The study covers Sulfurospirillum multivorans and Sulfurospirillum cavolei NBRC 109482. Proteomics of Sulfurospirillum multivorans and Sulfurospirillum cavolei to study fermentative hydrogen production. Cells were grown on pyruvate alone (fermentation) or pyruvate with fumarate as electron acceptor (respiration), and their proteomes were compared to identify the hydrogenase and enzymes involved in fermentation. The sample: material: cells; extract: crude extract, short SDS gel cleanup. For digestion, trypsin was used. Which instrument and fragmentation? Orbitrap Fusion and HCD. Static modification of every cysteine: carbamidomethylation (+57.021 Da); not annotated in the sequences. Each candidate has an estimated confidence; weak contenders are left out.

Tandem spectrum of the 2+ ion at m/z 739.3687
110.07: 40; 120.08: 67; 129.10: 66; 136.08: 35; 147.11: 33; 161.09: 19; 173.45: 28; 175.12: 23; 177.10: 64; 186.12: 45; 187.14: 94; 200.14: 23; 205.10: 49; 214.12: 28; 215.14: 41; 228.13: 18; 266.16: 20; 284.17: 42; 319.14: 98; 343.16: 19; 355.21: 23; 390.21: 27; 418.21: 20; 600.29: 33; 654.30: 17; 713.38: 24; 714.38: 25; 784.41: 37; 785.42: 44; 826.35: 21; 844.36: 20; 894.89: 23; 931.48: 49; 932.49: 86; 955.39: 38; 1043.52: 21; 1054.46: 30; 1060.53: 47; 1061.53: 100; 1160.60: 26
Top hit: GFNVEFAINMAHK [0.99]
Modifications: none
Intensity explained: 56%
Bond coverage: 10 of 12
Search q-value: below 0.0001
Precursor neutral mass: 1476.723 Da
What each peak is: 110.07 -> imm H, 120.08 -> imm F, 129.10 -> y(1)-H2O, 147.11 -> y(1), 177.10 -> a(2), 186.12 -> internal NV-CO, 200.14 -> internal IN-CO, 205.10 -> b(2), 214.12 -> internal NV, 228.13 -> internal IN, 266.16 -> y(2)-H2O, 284.17 -> y(2), 319.14 -> b(3), 343.16 -> internal NVE, 355.21 -> y(3), 390.21 -> a(4), 418.21 -> b(4), 600.29 -> y(5), 713.38 -> y(6), 784.41 -> y(7), 931.48 -> y(8), 1060.53 -> y(9)